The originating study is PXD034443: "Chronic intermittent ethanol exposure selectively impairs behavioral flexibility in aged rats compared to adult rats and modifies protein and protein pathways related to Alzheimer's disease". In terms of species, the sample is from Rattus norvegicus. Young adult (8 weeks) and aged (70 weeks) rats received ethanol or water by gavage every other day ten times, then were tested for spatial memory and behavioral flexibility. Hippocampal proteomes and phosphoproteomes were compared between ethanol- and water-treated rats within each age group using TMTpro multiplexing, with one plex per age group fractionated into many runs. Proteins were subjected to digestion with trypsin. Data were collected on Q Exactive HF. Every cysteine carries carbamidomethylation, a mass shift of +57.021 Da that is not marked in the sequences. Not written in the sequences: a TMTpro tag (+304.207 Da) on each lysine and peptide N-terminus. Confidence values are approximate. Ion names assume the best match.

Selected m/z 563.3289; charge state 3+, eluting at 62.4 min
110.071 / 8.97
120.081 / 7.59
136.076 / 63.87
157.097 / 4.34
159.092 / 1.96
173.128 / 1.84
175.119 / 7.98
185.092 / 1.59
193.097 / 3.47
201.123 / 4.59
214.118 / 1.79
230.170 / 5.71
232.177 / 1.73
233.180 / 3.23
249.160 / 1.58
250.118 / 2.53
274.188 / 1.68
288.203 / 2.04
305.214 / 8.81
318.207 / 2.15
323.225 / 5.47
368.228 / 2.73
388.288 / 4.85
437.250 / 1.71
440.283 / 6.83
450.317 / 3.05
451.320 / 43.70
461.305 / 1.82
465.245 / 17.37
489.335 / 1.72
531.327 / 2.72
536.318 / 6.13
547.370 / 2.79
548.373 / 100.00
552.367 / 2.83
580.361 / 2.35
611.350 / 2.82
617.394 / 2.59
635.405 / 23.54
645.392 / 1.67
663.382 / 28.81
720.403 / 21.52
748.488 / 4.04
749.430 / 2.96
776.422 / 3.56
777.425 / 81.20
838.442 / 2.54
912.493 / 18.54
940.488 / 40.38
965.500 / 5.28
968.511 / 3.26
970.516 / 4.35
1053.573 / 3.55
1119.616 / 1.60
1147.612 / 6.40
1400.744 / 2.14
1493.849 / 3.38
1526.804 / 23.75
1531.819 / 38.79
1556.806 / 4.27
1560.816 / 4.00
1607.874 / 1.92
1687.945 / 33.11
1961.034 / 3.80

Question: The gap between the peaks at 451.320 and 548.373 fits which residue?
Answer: The distance between the peaks is 97.053, which fits the residue mass of proline (P), 97.053.

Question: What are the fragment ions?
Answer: {"y1": 451.320, "y2": 548.373, "y3": 635.405, "y3++": 318.207, "y4": 748.488, "b1": 465.245, "b3": 663.382, "b4": 720.403, "b5": 777.425, "b6": 940.488, "b7": 1053.573, "y3-H2O": 617.394, "a1": 437.250, "a2": 536.318, "a5": 749.430, "a6": 912.493, "internal-VG": 157.097, "internal-LS-CO": 173.128, "internal-SP": 185.092, "internal-LS": 201.123, "internal-VGG": 214.118, "immonium Y": 136.076, "cleaved tag": 305.214}

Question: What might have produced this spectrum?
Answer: CVVGGYLSPK
Probability correct: 99%

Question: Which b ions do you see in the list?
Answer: b1, b3, b4, b5, b6 and b7.